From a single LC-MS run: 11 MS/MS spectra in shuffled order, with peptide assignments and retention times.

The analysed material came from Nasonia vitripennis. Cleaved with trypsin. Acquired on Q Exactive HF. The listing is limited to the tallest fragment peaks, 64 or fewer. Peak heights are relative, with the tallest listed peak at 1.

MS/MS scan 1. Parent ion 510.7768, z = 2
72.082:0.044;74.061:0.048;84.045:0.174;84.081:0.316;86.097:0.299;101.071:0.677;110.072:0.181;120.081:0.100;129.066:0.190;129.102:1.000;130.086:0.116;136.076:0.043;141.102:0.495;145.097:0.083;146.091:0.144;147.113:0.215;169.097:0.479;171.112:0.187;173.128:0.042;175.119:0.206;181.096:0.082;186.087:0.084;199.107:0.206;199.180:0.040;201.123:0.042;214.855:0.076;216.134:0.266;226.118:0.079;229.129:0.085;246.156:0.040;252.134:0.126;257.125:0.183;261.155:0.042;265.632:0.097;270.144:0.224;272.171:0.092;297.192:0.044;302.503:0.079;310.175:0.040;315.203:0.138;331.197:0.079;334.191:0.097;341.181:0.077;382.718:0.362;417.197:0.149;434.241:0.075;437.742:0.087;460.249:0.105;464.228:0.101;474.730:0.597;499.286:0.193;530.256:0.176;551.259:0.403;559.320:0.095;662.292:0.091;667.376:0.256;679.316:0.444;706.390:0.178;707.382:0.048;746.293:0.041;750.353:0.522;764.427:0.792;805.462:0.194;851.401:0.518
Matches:
1. AGQPPAPAPSK	99%
Peak labels: imm(Q-17) (84.045); imm(K-17) (84.081); a(2) (101.071); b(2) (129.066); y(1)-18 (129.102); y(1)-17 (130.086); y(1) (147.113); y(2)-18 (216.134); a(3) (229.129); b(3) (257.125); y(3) (331.197); y(7)^2 (334.191); y(8)^2 (382.718); internal PPAPA (434.241); y(9)-18^2 (437.742); y(5) (499.286); y(7) (667.376); y(8) (764.427)
Another precursor seems to contribute: APTAQSSMAR (2+, m/z 510.25): b(2) (169.097); y(1) (175.119); y(2) (246.156); b(3) (270.144); b(4) (341.181); y(4) (464.228); y(5) (551.259); y(6) (679.316); y(7) (750.353); y(8) (851.401)
tR = 14.2 min

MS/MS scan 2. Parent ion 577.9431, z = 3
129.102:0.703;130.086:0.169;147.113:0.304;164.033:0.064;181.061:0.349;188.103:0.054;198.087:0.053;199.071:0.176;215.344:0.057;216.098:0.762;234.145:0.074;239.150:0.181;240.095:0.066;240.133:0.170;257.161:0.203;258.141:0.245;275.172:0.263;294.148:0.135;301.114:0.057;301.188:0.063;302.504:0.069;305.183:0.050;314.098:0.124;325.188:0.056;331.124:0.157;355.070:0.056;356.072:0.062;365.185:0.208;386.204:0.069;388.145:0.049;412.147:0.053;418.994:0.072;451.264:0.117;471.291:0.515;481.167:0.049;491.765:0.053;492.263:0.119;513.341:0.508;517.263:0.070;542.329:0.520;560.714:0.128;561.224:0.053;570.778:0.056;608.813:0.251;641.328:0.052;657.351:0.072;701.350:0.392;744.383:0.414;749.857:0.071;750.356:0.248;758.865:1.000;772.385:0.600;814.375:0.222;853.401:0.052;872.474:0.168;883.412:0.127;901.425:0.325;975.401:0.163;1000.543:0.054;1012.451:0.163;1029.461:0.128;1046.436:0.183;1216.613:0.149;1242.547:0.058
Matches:
1. SQDGQSEQKSDAPVQK	99%
Peak labels: y(1)-18 (129.102); y(1)-17 (130.086); y(1) (147.113); a(2) (188.103); b(2)-18 (198.087); b(2)-17 (199.071); b(2) (216.098); y(2)-18 (257.161); y(2)-17 (258.141); y(2) (275.172); internal QDG (301.114); b(3)-17 (314.098); internal PVQ (325.188); b(3) (331.124); internal EQK (386.204); b(4) (388.145); y(4) (471.291); y(9)-18^2 (491.765); y(9)-17^2 (492.263); y(5) (542.329); y(11)^2 (608.813); y(6) (657.351); y(13)^2 (701.350); y(7) (744.383); y(14)-18^2 (749.857); y(14)-17^2 (750.356); y(14)^2 (758.865); y(15)-17^2 (814.375); y(8) (872.474); y(9) (1000.543); y(11) (1216.613)
tR = 8.9 min

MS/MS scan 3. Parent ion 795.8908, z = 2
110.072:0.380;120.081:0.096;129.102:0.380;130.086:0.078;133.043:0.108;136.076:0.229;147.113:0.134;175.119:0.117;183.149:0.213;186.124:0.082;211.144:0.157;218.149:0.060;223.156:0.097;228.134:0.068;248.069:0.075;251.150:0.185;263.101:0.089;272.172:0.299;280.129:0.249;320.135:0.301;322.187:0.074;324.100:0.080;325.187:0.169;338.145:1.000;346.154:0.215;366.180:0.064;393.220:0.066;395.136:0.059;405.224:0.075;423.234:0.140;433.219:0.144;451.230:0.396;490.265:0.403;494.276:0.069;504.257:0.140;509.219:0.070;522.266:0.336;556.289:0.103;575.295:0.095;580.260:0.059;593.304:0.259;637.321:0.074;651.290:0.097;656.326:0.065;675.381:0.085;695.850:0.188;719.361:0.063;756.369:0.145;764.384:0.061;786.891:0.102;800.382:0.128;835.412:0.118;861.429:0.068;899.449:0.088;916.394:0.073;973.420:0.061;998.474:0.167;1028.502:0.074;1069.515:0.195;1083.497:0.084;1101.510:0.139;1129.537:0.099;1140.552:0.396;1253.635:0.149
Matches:
1. EAHLAAYC(cam)GKPINF	99%
Peak labels: imm(H) (110.072); imm(F) (120.081); imm(C(cam)) (133.043); imm(Y) (136.076); internal PI-28 (183.149); internal GK (186.124); internal PI (211.144); internal HL-28 (223.156); internal IN (228.134); internal HL (251.150); y(2)-17 (263.101); y(2) (280.129); b(3)-18 (320.135); internal AHL (322.187); internal YC(cam) (324.100); internal PIN (325.187); b(3) (338.145); internal C(cam)GK (346.154); internal AYC(cam) (395.136); a(4) (423.234); b(4)-18 (433.219); b(4) (451.230); y(4) (490.265); b(5)-18 (504.257); internal YC(cam)GK (509.219); b(5) (522.266); b(6)-18 (575.295); b(6) (593.304); b(12)^2 (656.326); y(6) (675.381); y(12)^2 (695.850); b(7) (756.369); precursor-18^2 (786.891); y(7) (835.412); b(8) (916.394); b(9) (973.420); y(8) (998.474); y(9) (1069.515); b(10)-18 (1083.497); b(10) (1101.510); y(10) (1140.552); y(11) (1253.635)
tR = 52.5 min

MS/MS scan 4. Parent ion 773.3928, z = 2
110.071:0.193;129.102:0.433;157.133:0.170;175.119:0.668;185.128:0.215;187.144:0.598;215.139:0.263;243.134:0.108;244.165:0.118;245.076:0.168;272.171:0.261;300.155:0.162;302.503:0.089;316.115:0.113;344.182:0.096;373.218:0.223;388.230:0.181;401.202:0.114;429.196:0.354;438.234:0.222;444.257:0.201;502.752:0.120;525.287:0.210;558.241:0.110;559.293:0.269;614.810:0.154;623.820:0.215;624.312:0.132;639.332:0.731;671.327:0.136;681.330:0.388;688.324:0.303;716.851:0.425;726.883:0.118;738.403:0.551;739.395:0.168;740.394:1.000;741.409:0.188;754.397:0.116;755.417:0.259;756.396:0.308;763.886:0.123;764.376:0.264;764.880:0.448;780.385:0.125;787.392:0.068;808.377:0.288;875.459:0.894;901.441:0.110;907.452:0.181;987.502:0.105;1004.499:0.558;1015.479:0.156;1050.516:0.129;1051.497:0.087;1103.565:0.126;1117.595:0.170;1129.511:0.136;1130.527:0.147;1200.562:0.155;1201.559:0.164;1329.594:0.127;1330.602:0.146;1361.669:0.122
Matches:
1. IADELEHVNHNVR	99%
Peak labels: imm(H) (110.071); a(2) (157.133); y(1) (175.119); b(2) (185.128); internal EL-28 (215.139); internal EL (243.134); internal DE (245.076); b(3) (300.155); internal ADE (316.115); y(3) (388.230); a(4) (401.202); b(4) (429.196); y(7)^2 (438.234); y(8)^2 (502.752); y(4) (525.287); y(9)^2 (559.293); y(10)-18^2 (614.810); y(10)^2 (623.820); y(5) (639.332); b(6) (671.327); y(11)^2 (681.330); y(12)^2 (716.851); y(6) (738.403); precursor-18^2 (764.376); precursor-17^2 (764.880); a(7) (780.385); b(7) (808.377); y(7) (875.459); b(8) (907.452); y(8) (1004.499); y(9) (1117.595); y(11) (1361.669)
tR = 26.6 min

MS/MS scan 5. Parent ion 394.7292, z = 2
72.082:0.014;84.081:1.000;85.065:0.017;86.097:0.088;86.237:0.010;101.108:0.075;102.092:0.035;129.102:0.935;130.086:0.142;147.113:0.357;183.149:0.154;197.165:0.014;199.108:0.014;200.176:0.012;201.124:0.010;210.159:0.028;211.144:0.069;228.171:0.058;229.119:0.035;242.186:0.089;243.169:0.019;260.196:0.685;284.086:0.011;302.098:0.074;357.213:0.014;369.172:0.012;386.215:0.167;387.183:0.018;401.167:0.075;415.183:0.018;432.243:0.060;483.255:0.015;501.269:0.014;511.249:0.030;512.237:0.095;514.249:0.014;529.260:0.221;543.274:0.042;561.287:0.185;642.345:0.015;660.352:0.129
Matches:
1. KVEGDLK	99%
Peak labels: imm(V) (72.082); imm(K-17) (84.081); imm(L/I) (86.097); a(1) (101.108); y(1)-18 (129.102); y(1)-17 (130.086); y(1) (147.113); b(4)-17^2 (199.108); a(2) (200.176); internal VE-28 (201.124); b(2)-18 (210.159); b(2)-17 (211.144); b(2) (228.171); internal VE (229.119); y(2)-18 (242.186); y(2)-17 (243.169); y(2) (260.196); internal EGD-18 (284.086); internal EGD (302.098); b(3) (357.213); precursor-17^2 (386.215); internal VEGD (401.167); internal EGDL (415.183); y(4) (432.243); a(5) (501.269); b(5)-18 (511.249); b(5)-17 (512.237); b(5) (529.260); y(5)-18 (543.274); y(5) (561.287); b(6) (642.345); y(6) (660.352)
tR = 8.8 min

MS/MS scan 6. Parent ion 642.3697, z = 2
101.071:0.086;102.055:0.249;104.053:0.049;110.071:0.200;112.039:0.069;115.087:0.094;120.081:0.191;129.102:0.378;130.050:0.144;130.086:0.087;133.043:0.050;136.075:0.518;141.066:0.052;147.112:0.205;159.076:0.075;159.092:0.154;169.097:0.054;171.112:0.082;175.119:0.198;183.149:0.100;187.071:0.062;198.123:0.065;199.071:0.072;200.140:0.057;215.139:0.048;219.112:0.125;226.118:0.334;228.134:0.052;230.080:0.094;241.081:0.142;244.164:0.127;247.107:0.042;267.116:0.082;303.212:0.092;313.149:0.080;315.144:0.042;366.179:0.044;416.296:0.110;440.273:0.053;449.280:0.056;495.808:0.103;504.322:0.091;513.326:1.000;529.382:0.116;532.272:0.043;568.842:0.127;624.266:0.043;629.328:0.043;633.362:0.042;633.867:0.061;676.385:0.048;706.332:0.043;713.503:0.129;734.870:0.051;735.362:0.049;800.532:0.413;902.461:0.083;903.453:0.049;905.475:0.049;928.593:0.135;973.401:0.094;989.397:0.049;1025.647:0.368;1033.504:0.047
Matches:
1. (ac)-SEPQSALLLRK	99%
Peak labels: imm(Q) (101.071); a(1) (102.055); y(1)-18 (129.102); b(1) (130.050); y(1)-17 (130.086); internal SA-18 (141.066); y(1) (147.112); internal SA (159.076); internal PQ-28 (198.123); internal PQ (226.118); b(2)-18 (241.081); y(2) (303.212); internal PQS (313.149); y(3) (416.296); y(9)-18^2 (504.322); y(9)^2 (513.326); y(4) (529.382); y(10)-18^2 (568.842); b(6)-18 (624.266); precursor-18^2 (633.362); precursor-18^2 isotope (633.867); y(6) (713.503); y(7) (800.532); y(8) (928.593); y(9) (1025.647)
tR = 51.1 min

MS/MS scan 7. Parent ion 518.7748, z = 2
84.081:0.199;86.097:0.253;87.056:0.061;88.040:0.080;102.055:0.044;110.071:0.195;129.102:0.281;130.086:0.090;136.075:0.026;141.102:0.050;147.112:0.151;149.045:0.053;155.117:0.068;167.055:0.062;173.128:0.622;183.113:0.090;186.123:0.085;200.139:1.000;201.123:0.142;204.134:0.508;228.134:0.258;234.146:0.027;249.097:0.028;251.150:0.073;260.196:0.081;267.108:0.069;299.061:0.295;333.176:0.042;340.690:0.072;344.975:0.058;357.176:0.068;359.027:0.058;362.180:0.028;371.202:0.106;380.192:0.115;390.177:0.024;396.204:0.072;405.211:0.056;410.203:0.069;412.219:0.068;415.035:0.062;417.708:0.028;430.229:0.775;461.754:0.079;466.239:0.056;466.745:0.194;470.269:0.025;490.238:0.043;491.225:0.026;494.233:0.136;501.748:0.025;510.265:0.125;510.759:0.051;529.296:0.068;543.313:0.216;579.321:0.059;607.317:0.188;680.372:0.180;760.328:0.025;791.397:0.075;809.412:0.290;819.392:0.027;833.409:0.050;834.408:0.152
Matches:
1. NIEHLPEGK	99%
Peak labels: imm(K-17) (84.081); imm(L/I) (86.097); a(1) (87.056); imm(E) (102.055); imm(H) (110.071); y(1)-18 (129.102); y(1)-17 (130.086); y(1) (147.112); y(2)-18 (186.123); a(2) (200.139); y(2) (204.134); b(2) (228.134); internal EH-18 (249.097); internal HL (251.150); internal EH (267.108); y(3) (333.176); y(6)^2 (340.690); b(3) (357.176); internal IEH-18 (362.180); internal IEH (380.192); y(7)-18^2 (396.204); y(7)^2 (405.211); y(4)-18 (412.219); y(4) (430.229); y(8)^2 (461.754); a(4) (466.239); b(4) (494.233); precursor-17^2 (510.265); y(5) (543.313); a(5) (579.321); b(5) (607.317); y(6) (680.372); y(7)-18 (791.397); y(7) (809.412); b(7) (833.409)
tR = 20.6 min

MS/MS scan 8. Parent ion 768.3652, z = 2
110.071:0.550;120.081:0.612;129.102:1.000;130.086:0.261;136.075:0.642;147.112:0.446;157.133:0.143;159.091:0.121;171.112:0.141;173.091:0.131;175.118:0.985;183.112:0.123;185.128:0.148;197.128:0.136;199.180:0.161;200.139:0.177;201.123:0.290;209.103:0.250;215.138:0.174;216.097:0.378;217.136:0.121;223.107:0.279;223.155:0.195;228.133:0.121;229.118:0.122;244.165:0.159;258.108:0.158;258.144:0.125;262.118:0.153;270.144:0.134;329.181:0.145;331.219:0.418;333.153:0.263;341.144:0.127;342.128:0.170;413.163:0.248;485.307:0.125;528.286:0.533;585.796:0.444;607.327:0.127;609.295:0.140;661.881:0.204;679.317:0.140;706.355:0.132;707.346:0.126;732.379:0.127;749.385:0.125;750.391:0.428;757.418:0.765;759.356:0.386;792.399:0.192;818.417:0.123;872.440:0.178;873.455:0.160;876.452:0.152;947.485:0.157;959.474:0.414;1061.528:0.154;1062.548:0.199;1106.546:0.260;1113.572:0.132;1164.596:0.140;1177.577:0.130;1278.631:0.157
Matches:
1. QETAFSDPSDLVAR	90%
Peak labels: imm(F) (120.081); y(1) (175.118); b(2) (258.108); b(3)-18 (341.144); b(3)-17 (342.128); b(4)-17 (413.163); y(7) (757.418); precursor-18^2 (759.356); y(8) (872.440); y(9) (959.474); y(10) (1106.546); y(11) (1177.577); y(12) (1278.631)
tR = 58.8 min

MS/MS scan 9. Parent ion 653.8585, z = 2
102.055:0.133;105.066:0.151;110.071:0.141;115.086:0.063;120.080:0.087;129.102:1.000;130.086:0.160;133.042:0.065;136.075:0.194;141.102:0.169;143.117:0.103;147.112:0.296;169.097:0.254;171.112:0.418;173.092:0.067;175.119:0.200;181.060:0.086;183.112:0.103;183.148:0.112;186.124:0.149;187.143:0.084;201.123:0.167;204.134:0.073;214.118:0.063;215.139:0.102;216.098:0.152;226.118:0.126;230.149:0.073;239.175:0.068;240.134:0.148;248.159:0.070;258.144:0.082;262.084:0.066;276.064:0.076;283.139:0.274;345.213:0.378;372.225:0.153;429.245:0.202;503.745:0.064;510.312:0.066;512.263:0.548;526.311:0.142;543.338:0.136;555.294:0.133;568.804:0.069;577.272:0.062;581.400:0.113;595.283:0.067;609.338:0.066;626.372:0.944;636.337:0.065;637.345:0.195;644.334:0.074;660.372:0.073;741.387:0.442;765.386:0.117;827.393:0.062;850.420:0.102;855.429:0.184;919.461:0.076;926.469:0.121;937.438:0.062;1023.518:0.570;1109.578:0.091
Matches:
1. VAIPANPNTPQGK	99%
Peak labels: y(1)-18 (129.102); y(1)-17 (130.086); a(2) (143.117); y(1) (147.112); b(2) (171.112); y(2)-18 (186.124); y(2) (204.134); internal PAN (283.139); y(4) (429.245); y(10)-17^2 (503.745); y(10)^2 (512.263); y(11)^2 (568.804); internal PANPNT (595.283); y(6) (644.334); y(7) (741.387); y(8) (855.429); y(9) (926.469); y(10) (1023.518)
tR = 31.3 min

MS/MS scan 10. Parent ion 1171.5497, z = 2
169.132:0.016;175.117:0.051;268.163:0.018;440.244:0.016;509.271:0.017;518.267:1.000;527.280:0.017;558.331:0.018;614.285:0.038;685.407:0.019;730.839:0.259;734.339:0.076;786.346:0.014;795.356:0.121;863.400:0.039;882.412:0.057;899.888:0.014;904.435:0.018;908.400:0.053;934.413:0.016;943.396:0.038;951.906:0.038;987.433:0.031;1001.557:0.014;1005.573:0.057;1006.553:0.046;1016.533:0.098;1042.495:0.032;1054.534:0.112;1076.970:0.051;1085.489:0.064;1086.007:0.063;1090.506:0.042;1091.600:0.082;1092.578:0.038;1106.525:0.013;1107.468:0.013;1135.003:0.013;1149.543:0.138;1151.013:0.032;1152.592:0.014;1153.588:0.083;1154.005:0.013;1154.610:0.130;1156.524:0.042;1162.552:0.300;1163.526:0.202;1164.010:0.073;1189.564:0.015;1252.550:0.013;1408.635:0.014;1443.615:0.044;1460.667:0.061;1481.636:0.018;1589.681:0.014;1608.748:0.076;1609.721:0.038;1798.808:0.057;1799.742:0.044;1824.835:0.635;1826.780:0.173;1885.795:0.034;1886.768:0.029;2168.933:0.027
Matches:
1. ATPVASPEEPSGERAETDGAQSR	99%
Peak labels: y(1) (175.117); internal PVA (268.163); b(5) (440.244); b(6)-18 (509.271); y(5) (518.267); b(6) (527.280); y(14)^2 (730.839); y(7) (734.339); y(15)-18^2 (786.346); y(15)^2 (795.356); y(8) (863.400); b(9) (882.412); y(17)-17^2 (899.888); y(17)^2 (908.400); y(9) (934.413); y(18)-17^2 (943.396); y(18)^2 (951.906); y(19)^2 (987.433); y(21)-17^2 (1076.970); y(21)^2 (1085.489); y(10) (1090.506); precursor-18^2 (1162.552); b(13) (1252.550); b(14) (1408.635); y(14)-17 (1443.615); y(14) (1460.667); y(15) (1589.681); b(16) (1608.748); y(17)-17 (1798.808); b(18) (1824.835); y(18)-17 (1885.795)
tR = 25.1 min

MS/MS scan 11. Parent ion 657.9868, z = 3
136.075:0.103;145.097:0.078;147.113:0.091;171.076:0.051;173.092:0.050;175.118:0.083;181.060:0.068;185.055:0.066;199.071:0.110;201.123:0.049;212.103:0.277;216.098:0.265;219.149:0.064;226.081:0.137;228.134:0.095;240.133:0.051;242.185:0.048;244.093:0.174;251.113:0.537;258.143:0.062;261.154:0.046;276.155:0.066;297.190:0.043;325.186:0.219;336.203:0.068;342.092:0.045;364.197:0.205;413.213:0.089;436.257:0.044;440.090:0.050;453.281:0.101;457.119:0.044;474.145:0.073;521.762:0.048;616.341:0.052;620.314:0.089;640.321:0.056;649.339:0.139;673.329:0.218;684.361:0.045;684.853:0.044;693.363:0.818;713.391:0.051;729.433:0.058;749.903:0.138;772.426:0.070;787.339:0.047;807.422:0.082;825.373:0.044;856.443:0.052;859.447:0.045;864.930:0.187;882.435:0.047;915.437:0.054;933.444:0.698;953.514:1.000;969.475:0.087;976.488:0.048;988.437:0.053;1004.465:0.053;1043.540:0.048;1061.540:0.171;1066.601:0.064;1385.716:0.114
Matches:
1. NEDDIPNIKPYPYHEK	99%
Peak labels: imm(Y) (136.075); y(1) (147.113); internal PN (212.103); a(2) (216.098); b(2)-18 (226.081); internal NI (228.134); internal IK (242.185); b(2) (244.093); y(2)-18 (258.143); y(2) (276.155); internal IPN (325.186); b(3)-17 (342.092); y(3) (413.213); internal PNIK (453.281); b(4)-17 (457.119); b(4) (474.145); y(5) (673.329); y(11)-18^2 (684.361); y(11)-17^2 (684.853); y(11)^2 (693.363); internal PNIKPY (713.391); y(12)^2 (749.903); internal PYPYHE (787.339); y(13)^2 (807.422); y(14)^2 (864.930); y(7)-18 (915.437); y(7) (933.444); y(8) (1061.540); y(11) (1385.716)
tR = 40.5 min